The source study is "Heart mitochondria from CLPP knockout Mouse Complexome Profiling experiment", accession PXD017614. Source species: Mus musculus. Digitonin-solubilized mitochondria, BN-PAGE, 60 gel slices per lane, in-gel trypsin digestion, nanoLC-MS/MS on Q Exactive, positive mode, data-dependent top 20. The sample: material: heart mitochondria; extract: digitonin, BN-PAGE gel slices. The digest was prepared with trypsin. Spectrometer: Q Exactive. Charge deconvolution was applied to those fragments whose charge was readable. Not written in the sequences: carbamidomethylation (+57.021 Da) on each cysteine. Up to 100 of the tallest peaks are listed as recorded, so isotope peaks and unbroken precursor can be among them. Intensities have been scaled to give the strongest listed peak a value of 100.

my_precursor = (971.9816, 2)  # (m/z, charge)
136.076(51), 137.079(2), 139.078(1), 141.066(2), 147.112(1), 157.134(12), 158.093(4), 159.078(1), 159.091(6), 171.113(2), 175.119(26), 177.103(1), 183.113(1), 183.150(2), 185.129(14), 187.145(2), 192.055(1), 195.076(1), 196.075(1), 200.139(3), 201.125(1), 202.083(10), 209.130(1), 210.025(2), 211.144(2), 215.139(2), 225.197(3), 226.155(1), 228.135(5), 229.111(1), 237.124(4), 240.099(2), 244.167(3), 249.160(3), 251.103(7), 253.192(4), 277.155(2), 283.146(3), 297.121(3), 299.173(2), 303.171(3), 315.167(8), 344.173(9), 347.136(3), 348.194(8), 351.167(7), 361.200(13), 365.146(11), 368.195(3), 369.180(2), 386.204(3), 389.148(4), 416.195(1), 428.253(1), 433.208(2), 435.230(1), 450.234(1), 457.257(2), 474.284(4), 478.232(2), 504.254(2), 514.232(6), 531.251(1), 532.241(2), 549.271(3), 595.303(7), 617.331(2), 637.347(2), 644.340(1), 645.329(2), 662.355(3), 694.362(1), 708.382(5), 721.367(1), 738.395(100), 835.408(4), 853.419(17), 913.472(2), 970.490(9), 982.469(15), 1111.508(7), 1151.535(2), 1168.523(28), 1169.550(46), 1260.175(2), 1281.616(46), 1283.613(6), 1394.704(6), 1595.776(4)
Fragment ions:
- 175.119: y1
- 361.200: y2
- 474.284: y3
- 637.347: y4
- 738.395: y5
- 853.419: y6
- 982.469: y7
- 1111.508: y8
- 1168.523: y9
- 1281.616: y10
- 1394.704: y11
- 1595.776: y13
- 185.129: b2
- 348.194: b3
- 435.230: b4
- 549.271: b5
- 662.355: b6
- 158.093: y1-17
- 344.173: y2-17
- 457.257: y3-17
- 721.367: y5-17
- 835.408: y6-18
- 531.251: b5-18
- 532.241: b5-17
- 644.340: b6-18
- 645.329: b6-17
- 157.134: a2
- 171.113: internal LG
- 200.139: internal NI-28
- 202.083: internal SN
- 228.135: internal NI
- 249.160: internal LY-28
- 251.103: internal YS
- 277.155: internal LY
- 315.167: internal SNI
- 347.136: internal YSN-18
- 365.146: internal YSN
- 428.253: internal SNIL
- 478.232: internal LYSN
- 136.076: imm. Y
- 159.091: imm. W
- 137.079: imm. Y 13C
Proposed peptide: ALYSNILGEEN(+0.98)TYLWR, secure
Modified residues: deamidation on N11 | Error: +0.7 ppm | Share of listed intensity explained: 73% | Backbone bonds with an ion: 14 of 15 | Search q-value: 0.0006 | From protein: Solute carrier family 25 member 3 (Slc25a3, Q8VEM8) | Position in protein: 141-156 | Neutral mass: 1941.949 Da